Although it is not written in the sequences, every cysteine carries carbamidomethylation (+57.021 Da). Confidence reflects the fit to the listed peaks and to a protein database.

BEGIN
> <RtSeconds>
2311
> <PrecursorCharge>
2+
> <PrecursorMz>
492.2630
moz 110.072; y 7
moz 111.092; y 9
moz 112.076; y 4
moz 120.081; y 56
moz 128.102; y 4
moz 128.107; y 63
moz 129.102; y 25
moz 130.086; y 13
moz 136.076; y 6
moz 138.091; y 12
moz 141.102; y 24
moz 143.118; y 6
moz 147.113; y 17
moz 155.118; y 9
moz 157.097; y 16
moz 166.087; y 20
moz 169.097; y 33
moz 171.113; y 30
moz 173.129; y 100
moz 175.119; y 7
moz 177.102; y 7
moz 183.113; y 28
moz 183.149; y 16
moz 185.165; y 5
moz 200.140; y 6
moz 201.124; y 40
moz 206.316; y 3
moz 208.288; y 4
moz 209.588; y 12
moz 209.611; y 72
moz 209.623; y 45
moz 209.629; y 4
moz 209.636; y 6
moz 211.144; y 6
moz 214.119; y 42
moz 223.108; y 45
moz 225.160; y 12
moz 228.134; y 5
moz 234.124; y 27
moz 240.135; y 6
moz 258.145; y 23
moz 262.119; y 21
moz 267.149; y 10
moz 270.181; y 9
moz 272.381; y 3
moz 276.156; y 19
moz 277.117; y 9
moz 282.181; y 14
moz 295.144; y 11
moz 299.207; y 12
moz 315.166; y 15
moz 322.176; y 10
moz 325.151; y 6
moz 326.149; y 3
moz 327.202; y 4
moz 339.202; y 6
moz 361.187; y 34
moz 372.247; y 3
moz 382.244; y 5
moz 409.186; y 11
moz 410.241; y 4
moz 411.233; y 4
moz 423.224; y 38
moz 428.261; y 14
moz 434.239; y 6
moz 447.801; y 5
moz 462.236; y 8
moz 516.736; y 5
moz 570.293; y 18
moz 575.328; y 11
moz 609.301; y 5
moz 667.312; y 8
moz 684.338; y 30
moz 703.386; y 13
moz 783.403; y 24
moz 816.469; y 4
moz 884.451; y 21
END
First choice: VTVNFFEK (near certain, 99%)
Modified residues: none; Formula: C47H70N10O13; Precursor error: -0.9 ppm; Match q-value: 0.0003; Precursor neutral mass: 982.511 Da; Order not fixed by the main ion series: none
Peak assignments:
173.129 a2
120.081 immonium F
201.124 b2
423.224 y3
361.187 int. VNF
684.338 y5
183.113 b2-H2O
129.102 y1-H2O
783.403 y6
258.145 y2-H2O
884.451 y7
276.156 y2
570.293 y4
147.113 y1
315.166 int. TVN
282.181 b3-H2O
130.086 y1-NH3
409.186 int. NFF
462.236 int. TVNF
667.312 y5-NH3

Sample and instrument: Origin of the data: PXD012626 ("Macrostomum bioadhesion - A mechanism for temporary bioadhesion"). Taxonomy: Macrostomum lignano. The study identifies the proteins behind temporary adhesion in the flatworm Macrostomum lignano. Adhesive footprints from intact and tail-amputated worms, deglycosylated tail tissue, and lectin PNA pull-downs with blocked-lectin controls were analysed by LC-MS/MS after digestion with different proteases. Conditions of this sample: strain: DV1. Enzyme: trypsin. Spectra were recorded on Q Exactive using HCD fragmentation.